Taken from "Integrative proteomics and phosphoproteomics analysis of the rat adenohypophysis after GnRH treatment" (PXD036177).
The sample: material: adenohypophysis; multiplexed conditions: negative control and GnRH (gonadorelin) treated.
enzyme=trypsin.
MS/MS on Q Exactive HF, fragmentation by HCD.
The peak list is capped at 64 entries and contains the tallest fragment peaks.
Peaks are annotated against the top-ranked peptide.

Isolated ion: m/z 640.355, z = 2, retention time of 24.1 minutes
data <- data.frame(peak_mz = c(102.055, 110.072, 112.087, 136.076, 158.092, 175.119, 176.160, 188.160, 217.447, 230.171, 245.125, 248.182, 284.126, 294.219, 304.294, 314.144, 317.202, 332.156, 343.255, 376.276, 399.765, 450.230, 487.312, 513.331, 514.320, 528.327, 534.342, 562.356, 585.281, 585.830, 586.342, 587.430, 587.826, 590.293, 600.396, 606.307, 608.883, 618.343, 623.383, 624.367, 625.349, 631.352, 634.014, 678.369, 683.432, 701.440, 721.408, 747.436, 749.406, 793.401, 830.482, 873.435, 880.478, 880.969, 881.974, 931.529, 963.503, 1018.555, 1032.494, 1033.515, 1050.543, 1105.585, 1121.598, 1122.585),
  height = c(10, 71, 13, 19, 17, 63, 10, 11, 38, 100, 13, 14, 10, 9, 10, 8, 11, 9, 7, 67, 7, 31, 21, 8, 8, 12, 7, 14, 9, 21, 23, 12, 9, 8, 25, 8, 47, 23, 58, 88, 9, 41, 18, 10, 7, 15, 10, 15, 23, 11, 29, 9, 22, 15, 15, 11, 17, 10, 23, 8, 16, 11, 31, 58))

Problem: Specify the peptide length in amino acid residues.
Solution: 10 residues long.

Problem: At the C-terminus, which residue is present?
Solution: Arginine, R.

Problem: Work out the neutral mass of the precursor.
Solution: That works out to 1278.695 Da: (m/z − 1.00728) × 2.

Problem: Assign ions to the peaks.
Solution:
175.12 y1 +R
450.23 y4 +TSS
793.40 y7 +LTE
963.50 y9 +GL
317.20 b1 +[TMT6plex]-S
487.31 b3 +GL
600.40 b4 +L
701.44 b5 +T
830.48 b6 +E
931.53 b7 +T
1018.56 b8 +S
1105.59 b9 +S
158.09 y1-NH3
245.13 y2-NH3
332.16 y3-NH3
683.43 b5-H2O
631.35 precursor-H2O++
102.06 Imm-E
112.09 Imm-R-NH3
230.17 cleaved tag

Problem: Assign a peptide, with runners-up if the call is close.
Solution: [TMT6plex]-SGLLTETSSR - highly likely

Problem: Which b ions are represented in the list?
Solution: b1, b3, b4, b5, b6, b7, b8 and b9.